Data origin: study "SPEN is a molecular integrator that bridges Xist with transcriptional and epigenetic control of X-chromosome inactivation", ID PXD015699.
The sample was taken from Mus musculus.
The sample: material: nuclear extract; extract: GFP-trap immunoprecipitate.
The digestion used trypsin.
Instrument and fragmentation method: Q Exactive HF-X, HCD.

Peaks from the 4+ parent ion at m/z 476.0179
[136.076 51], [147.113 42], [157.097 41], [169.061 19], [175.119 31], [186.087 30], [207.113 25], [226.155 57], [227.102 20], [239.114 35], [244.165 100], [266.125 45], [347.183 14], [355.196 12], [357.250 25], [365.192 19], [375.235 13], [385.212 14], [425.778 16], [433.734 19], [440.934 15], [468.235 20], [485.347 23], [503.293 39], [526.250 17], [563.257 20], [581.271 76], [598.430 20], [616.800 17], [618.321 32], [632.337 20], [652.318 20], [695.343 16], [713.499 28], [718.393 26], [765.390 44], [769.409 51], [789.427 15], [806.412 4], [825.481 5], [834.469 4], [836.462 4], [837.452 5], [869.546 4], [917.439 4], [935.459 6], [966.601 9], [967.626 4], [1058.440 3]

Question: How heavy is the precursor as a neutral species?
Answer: Taking the proton mass 1.00728 off the m/z and then multiplying by 4 gives 1900.042 Da.

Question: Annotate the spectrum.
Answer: 147.113 is y1+, 226.155 is y2-H2O+, 227.102 is EP internal, 244.165 is y2+, 266.125 is b2+, 347.183 is b3-H2O+, 355.196 is EPK internal, 357.250 is y3+, 365.192 is b3+, 440.934 is y12+++, 468.235 is b8++, 485.347 is y4+, 563.257 is b5-H2O+, 581.271 is b5+, 598.430 is y5+, 616.800 is b11++, 652.318 is b12++, 806.412 is b7+, 869.546 is y8+, 917.439 is b8-H2O+, 935.459 is b8+, 966.601 is y9+

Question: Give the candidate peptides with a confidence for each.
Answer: HQVSEPKEPEAAIKLPK
Confidence: 99%